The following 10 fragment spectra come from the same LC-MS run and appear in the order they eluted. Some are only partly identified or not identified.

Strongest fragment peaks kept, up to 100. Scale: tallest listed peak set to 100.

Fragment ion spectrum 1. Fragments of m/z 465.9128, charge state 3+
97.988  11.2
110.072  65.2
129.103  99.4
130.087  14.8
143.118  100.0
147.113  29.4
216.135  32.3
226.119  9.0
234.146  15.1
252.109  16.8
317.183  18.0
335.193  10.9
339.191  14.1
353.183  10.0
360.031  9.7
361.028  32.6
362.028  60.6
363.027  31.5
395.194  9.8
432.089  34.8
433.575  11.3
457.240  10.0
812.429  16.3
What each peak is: none made
Rank 1: no reliable match
Observed mass: 1394.717 Da

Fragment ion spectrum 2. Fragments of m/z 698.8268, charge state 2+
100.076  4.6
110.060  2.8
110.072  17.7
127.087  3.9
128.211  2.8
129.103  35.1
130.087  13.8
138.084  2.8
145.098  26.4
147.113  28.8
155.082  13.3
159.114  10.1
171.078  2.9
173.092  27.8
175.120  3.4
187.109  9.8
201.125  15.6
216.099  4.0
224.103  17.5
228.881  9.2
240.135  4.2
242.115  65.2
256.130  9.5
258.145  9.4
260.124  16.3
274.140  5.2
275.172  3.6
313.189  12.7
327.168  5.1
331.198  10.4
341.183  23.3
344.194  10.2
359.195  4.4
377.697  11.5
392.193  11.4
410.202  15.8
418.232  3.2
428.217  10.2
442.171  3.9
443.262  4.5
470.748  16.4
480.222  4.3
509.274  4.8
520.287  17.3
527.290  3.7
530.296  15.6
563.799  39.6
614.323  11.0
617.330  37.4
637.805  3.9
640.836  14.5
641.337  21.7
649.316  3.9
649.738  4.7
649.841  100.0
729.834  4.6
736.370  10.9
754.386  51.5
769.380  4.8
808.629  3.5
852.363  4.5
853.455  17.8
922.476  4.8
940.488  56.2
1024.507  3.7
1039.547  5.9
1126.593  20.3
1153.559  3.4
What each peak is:
- y1 +K, 147.11
- y2 +Q, 275.17
- y3 +S[+79.9663], 442.17
- y7, 852.36
- b2 +AT, 173.09
- b3 +S, 260.12
- b4 +V, 359.20
- b8, 769.38
- y1-H2O, 129.10
- y1-NH3, 130.09
- y2-NH3, 258.15
- y3-H3PO4, 344.19
- y4-H3PO4, 443.26
- y5-H3PO4, 530.30
- y6-H3PO4, 617.33
- y7-H3PO4, 754.39
- y7-H3PO4^2, 377.70
- y8-H3PO4, 853.46
- y9-H3PO4, 940.49
- y9-H3PO4^2, 470.75
- y10-H3PO4, 1039.55
- y10-H3PO4^2, 520.29
- y11-H3PO4, 1126.59
- y11-H3PO4^2, 563.80
- y12-H3PO4^2, 614.32
- b2-H2O, 155.08
- b3-H2O, 242.12
- b4-H2O, 341.18
- b5-H2O, 428.22
- b11-H3PO4, 1024.51
- a2, 145.10
- a4, 331.20
- parent-H3PO4^2, 649.84
- int SV-CO, 159.11
- int SV, 187.11
- int SVS-H2O, 256.13
- int SVS, 274.14
- immonium H, 110.07
Rank 1: ATSVSVHSSVS[+79.9663]QK (good, 95%)
Formula: C54H94N17O24P | Observed mass: 1395.639 Da

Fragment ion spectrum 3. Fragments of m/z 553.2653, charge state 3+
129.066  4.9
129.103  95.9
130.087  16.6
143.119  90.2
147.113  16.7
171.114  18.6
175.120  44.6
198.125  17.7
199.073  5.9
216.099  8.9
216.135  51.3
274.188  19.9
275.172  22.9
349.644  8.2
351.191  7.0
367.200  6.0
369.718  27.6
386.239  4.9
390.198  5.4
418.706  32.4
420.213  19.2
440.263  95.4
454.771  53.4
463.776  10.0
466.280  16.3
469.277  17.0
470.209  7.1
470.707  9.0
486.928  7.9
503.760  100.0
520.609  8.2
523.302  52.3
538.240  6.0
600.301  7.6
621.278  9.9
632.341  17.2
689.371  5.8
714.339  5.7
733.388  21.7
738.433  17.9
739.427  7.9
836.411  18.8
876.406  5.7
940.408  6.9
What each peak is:
- y1 +K, 147.11
- y3 +GA, 275.17
- y4 +D, 390.20
- y6 +NK, 632.34
- y7 +T, 733.39
- y7^2, 367.20
- b2 +TN, 216.10
- y1-H2O, 129.10
- y1-NH3, 130.09
- b2-NH3, 199.07
- b7-H3PO4, 714.34
- parent-H3PO4^3, 520.61
Rank 1: TNSKVDS[+79.9663]LTNKDGAK (tentative, 45%); else TNS[+79.9663]KVDSLTNKDGAK (tentative, 40%); else other (speculative, 15%)
Localization is not certain.
Observed mass: 1656.774 Da

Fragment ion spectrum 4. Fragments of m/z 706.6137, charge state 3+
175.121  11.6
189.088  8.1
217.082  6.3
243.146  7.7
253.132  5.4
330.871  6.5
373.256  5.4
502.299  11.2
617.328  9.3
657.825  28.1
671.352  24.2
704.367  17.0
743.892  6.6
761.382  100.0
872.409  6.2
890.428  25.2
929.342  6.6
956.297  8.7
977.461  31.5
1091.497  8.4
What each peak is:
- y1 +R, 175.12
- y3 +VV, 373.26
- y4 +E, 502.30
- y5 +D, 617.33
- y6 +S, 704.37
- y7 +G, 761.38
- y8 +E, 890.43
- y9 +S, 977.46
- y10 +N, 1091.50
- b2 +KN, 243.15
- y8-H2O, 872.41
- y17-NH3^2, 929.34
- int SE-CO, 189.09
- int SE, 217.08
Rank 1: KNS[+79.9663]DSNDNANSEGSDEVVR with an M+1 precursor (good, 90%)
Formula: C77H126N27O41P | Observed mass: 2116.819 Da (M+1 peak)

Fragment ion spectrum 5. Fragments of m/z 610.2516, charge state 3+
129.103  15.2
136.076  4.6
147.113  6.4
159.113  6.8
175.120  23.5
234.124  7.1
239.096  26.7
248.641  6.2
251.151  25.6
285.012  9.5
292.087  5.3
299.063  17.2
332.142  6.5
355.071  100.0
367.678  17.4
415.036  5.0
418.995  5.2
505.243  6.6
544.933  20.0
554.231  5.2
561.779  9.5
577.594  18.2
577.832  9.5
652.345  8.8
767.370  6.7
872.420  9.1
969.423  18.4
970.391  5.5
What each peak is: none made
Rank 1: not identified
Observed mass: 1827.733 Da

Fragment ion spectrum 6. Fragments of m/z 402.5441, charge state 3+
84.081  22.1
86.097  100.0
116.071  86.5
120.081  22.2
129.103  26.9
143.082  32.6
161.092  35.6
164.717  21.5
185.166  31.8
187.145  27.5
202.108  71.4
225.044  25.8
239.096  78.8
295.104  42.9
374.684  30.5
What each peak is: none made
Rank 1: not identified
Observed mass: 1204.610 Da

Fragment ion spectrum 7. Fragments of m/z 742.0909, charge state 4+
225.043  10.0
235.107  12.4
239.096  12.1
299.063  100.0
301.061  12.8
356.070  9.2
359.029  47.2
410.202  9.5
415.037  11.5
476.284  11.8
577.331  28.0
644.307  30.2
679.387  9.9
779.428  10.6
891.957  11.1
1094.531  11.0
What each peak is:
- y4, 476.28
- y5 +T, 577.33
- y7 +TT, 779.43
- b2 +YA, 235.11
- b7-H3PO4, 644.31
Rank 1: YASGS[+79.9663]PVPSEENSNRVTETTTTTTVTR (tentative, 40%); else YAS[+79.9663]GSPVPSEENSNRVTETTTTTTVTR (speculative, 10%); else other (tentative, 50%)
Localization is not certain.
Observed mass: 2964.334 Da

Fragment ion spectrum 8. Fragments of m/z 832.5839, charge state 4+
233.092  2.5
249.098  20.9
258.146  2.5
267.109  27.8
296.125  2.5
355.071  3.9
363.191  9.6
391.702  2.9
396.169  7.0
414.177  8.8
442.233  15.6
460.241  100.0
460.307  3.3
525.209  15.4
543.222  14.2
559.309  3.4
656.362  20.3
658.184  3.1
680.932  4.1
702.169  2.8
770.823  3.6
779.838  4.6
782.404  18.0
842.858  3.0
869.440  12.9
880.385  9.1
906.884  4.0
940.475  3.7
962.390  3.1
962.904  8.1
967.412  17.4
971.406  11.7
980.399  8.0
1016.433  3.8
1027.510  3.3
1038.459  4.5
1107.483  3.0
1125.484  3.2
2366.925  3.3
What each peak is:
- y3 +SEK, 363.19
- y4 +P, 460.24
- y5 +V, 559.31
- y6 +P, 656.36
- y8 +GS[+79.9663], 880.39
- y9 +S, 967.41
- y10 +A, 1038.46
- y11 +S, 1125.48
- b2 +EH, 267.11
- b3 +F, 414.18
- b4 +E, 543.22
- y2-H2O, 258.15
- y4-H2O, 442.23
- y8-H3PO4, 782.40
- y8-H3PO4^2, 391.70
- y9-H3PO4, 869.44
- y10-H3PO4, 940.48
- y11-H3PO4, 1027.51
- y11-H2O, 1107.48
- b2-H2O, 249.10
- b3-H2O, 396.17
- b4-H2O, 525.21
- b13-H3PO4^2, 770.82
- b15-H3PO4^2, 842.86
- b16-H3PO4^2, 906.88
- b17-H3PO4^2, 971.41
Rank 1: EHFEPEDDHS[+79.9663]HVVGSQEYSASGS[+79.9663]PVPSEK (tentative, 60%); else EHFEPEDDHSHVVGS[+79.9663]QEYSASGS[+79.9663]PVPSEK (speculative, 35%)
Localization is not certain.
Observed mass: 3326.306 Da

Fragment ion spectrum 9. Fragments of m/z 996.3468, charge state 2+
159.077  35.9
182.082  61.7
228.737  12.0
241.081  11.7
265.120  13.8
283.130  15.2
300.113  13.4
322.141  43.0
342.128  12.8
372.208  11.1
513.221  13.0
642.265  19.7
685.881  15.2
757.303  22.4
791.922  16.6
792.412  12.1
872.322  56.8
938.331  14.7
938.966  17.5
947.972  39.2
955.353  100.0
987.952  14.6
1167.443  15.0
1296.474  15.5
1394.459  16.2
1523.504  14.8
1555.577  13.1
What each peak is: none made
Rank 1: no confident match
Observed mass: 1990.679 Da

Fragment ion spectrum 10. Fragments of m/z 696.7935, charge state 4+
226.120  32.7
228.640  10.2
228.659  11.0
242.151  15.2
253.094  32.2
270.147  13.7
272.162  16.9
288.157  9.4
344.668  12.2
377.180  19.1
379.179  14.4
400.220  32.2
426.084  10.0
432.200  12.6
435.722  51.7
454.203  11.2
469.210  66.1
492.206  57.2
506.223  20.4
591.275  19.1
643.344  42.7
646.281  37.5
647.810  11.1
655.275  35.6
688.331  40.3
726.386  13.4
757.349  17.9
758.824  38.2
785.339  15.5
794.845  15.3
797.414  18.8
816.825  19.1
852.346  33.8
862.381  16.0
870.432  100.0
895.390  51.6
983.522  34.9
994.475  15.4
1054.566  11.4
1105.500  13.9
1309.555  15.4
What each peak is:
- y3 +SDR, 377.18
- y4 +D, 492.21
- y5 +V, 591.28
- y6 +P, 688.33
- y6^2, 344.67
- b2 +DH, 253.09
- b13^2, 816.83
- b14^2 +A, 852.35
- y7-H3PO4, 757.35
- y7-H3PO4^2, 379.18
- y8-H3PO4, 870.43
- y8-H3PO4^2, 435.72
- y9-H3PO4, 983.52
- y10-H3PO4, 1054.57
- b11-H3PO4, 1309.56
- b11-H3PO4^2, 655.28
- int PQ, 226.12
Rank 1: DHDQERQETST[+79.9663]PQAILS[+79.9663]PVDSDR (tentative, 50%); else DHDQERQETS[+79.9663]TPQAILS[+79.9663]PVDSDR (speculative, 20%); else DHDQERQET[+79.9663]STPQAILS[+79.9663]PVDSDR (speculative, 15%)
Localization is not certain.
Observed mass: 2783.145 Da

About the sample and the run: The sample analysed here came from Caenorhabditis elegans. Sample conditions: material: whole animals, neuronal proteins labelled by TurboID; genotype: pan-neuronal pkc-1(A160E) gain of function; pan-neuronal TurboID; time: young adult; extract: streptavidin-enriched proteins, phosphopeptides. Enzyme: trypsin. Spectra were acquired by HCD fragmentation; the instrument was Q Exactive HF.